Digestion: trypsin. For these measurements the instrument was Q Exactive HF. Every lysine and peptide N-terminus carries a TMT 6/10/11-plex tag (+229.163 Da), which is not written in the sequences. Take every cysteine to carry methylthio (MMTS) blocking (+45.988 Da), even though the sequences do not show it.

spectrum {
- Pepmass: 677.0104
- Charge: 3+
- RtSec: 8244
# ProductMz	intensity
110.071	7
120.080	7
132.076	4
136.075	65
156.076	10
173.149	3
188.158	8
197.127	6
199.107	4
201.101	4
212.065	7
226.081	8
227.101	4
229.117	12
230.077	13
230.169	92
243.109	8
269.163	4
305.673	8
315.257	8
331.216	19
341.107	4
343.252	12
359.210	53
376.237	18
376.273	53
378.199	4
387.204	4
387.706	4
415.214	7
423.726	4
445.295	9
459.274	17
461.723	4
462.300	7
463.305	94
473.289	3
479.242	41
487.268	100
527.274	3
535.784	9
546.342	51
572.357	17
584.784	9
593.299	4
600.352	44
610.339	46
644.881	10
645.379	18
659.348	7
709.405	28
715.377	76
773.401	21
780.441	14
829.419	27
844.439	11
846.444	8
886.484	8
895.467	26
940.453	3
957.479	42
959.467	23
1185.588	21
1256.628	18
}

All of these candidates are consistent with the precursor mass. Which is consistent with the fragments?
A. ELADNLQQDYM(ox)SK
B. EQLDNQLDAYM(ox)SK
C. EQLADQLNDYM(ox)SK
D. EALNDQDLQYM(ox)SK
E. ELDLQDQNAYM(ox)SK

Answer B: EQLDNQLDAYM(ox)SK. b and y ion matches: 8 for A, 16 for B, 10 for C, 8 for D and 10 for E.

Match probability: 0.99
What each peak is:
- 487.268: b2+
- 463.305: y2+
- 230.169: intact tag
- 715.377: b4+
- 136.075: immonium Y
- 359.210: b1+
- 376.273: y1+
- 546.342: y3-CH4SO+
- 610.339: y3+
- 600.352: b3+
- 957.479: b6+
- 709.405: y4-CH4SO+
- 829.419: b5+
- 895.467: y6-CH4SO+
- 959.467: y6+
- 773.401: y4+
- 1185.588: b8+
- 331.216: a1+
- 1256.628: b9+
- 572.357: a3+
- 459.274: a2+
- 780.441: y5-CH4SO+
- 230.077: int DN
- 229.117: int LD
- 844.439: y5+
- 445.295: y2-H2O+
- 243.109: int NQ
- 305.673: y3++
- 378.199: y4-H2O++
- 387.706: y4++ M+1
- 387.204: y4++
- 940.453: b6-NH3+